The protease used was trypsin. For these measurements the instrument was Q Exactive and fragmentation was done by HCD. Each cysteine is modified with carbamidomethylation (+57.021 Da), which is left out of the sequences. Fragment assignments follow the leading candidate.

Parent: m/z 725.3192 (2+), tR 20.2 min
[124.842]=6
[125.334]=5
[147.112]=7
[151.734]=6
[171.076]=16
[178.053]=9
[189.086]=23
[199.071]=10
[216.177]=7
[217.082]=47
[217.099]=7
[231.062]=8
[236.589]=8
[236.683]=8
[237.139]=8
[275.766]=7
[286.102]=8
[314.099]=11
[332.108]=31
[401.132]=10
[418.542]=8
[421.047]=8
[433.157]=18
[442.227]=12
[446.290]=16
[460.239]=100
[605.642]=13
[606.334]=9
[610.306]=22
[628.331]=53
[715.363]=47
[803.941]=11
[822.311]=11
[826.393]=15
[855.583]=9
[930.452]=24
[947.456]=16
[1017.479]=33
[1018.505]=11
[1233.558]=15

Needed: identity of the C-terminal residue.
Lysine (K).

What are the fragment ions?
147.112 is y1 | 189.086 is a2 | 199.071 is b2-H2O | 217.082 is b2 | 231.062 is int. DD | 314.099 is b3-H2O | 332.108 is b3 | 433.157 is b4 | 442.227 is y4-H2O | 460.239 is y4 | 628.331 is y6 | 715.363 is y7 | 822.311 is b8 | 826.393 is y8-NH3 | 930.452 is y9 | 1017.479 is y10 | 1233.558 is y12

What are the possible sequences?
TDDTSSQSPAPSEK (very high, 99%)

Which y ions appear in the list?
y1, y4, y6, y7, y9, y10 and y12.

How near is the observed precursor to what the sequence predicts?
Using the theoretical m/z of 725.3206, one obtains an error of -2.0 ppm.

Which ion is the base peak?
m/z 460.239 corresponds to y4, i.e. the last 4 residues (PSEK), charge 1+.

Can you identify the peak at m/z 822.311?
m/z 822.311, ion b8, the first 8 residues (TDDTSSQS), charge 1+.